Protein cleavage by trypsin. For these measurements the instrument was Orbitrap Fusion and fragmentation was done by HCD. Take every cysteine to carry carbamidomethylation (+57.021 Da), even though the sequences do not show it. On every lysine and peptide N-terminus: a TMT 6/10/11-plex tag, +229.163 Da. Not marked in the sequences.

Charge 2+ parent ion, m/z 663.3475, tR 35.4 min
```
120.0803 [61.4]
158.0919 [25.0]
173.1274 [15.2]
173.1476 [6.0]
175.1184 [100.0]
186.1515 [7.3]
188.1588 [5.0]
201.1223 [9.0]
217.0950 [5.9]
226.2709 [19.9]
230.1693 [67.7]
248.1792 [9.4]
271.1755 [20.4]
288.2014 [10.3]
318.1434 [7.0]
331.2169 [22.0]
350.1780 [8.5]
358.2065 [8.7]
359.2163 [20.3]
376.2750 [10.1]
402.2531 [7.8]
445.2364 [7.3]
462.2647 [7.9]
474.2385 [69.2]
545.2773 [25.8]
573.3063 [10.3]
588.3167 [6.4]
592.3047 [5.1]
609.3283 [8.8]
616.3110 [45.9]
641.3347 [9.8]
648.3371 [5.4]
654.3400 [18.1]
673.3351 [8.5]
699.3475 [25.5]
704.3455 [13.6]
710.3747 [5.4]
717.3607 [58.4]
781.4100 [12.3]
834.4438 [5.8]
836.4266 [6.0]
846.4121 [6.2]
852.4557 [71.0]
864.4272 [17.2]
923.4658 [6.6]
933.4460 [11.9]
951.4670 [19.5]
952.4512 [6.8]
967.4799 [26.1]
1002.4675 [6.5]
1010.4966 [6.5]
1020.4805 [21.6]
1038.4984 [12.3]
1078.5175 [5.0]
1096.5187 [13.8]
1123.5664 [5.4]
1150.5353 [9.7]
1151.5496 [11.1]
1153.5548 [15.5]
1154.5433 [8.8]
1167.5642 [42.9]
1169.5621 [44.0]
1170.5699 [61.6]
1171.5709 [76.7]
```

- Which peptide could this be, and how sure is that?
  EDAATFSSLR, 99%

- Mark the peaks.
  120.0803 imm F, 158.0919 y1-NH3, 173.1274 int(SL-CO), 175.1184 y1, 201.1223 int(SL), 230.1693 cleaved tag, 271.1755 y2-NH3, 288.2014 y2, 331.2169 a1, 358.2065 y3-NH3, 359.2163 b1, 445.2364 y4-NH3, 462.2647 y4, 474.2385 b2, 545.2773 b3, 588.3167 a4, 592.3047 y5-NH3, 609.3283 y5, 616.3110 b4, 654.3400 precursor-H2O^2, 699.3475 b5-H2O, 710.3747 y6, 717.3607 b5, 781.4100 y7, 834.4438 y8-H2O, 836.4266 a6, 846.4121 b6-H2O, 852.4557 y8, 864.4272 b6, 923.4658 a7, 933.4460 b7-H2O, 951.4670 b7, 967.4799 y9, 1010.4966 a8, 1020.4805 b8-H2O, 1038.4984 b8